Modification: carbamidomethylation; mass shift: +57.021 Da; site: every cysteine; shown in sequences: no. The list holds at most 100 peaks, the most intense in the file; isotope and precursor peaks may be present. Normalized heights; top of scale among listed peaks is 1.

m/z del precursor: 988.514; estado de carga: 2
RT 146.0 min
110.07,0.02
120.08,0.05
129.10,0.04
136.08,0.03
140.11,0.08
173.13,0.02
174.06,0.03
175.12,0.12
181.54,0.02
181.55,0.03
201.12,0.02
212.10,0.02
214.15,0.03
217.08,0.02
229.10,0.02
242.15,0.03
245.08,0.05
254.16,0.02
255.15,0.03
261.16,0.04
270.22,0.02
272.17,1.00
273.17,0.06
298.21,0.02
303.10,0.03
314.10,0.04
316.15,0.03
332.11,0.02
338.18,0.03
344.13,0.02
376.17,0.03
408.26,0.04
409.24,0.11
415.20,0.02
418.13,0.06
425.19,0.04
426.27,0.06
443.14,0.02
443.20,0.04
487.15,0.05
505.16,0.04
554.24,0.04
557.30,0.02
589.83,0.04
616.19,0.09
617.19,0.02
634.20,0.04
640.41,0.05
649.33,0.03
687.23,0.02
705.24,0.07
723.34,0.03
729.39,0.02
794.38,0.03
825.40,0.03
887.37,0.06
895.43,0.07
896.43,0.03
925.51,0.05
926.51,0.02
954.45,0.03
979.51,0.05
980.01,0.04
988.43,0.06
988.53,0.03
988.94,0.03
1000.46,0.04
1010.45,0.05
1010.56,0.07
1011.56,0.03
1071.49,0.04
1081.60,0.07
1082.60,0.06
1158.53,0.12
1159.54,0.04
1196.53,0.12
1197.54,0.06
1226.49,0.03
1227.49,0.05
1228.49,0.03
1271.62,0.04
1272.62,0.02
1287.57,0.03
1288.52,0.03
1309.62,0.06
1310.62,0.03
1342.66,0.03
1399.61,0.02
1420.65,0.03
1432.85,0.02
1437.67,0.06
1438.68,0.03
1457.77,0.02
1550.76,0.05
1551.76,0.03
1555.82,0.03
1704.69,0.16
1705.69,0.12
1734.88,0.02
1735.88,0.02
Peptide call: QIK(prop)LQIWDTAGQESFR
Confidence in the match: 90%
Close rivals: none close
Molecular formula: C89H138N24O27
Monoisotopic mass: 1975.0163 Da
Matched intensity: 27%
Backbone bonds with an ion: 10 of 15
Observed mass: 1975.013 Da
Order taken from the database: Q1-I2, G11-F15
What each peak is: y10 (1196.53), y1 (175.12), b3-NH3 (409.24), b8 (1081.60), y8 (895.43), b3 (426.27), y11 (1309.62), y12 (1437.67), y10 M+1 (1197.54), b8 M+1 (1082.60), y13 (1550.76), F immonium (120.08), y9 (1010.45), precursor-H2O++ (979.51), precursor-H2O++ M+1 (980.01), b3-H2O (408.26), y12 M+1 (1438.68), a2 (214.15), y8 M+1 (896.43), y12-NH3 (1420.65), y6 (723.34), b2 (242.15), y11 M+1 (1310.62), y13 M+1 (1551.76), y7 (794.38), y14 (1734.88), y14 M+1 (1735.88), internal IWD (415.20)

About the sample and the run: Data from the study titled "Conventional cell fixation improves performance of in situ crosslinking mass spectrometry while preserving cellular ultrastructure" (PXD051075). The study's record names Escherichia coli and Homo sapiens. Digestion was done with trypsin. The instrument was Orbitrap Eclipse, and the fragmentation method was HCD.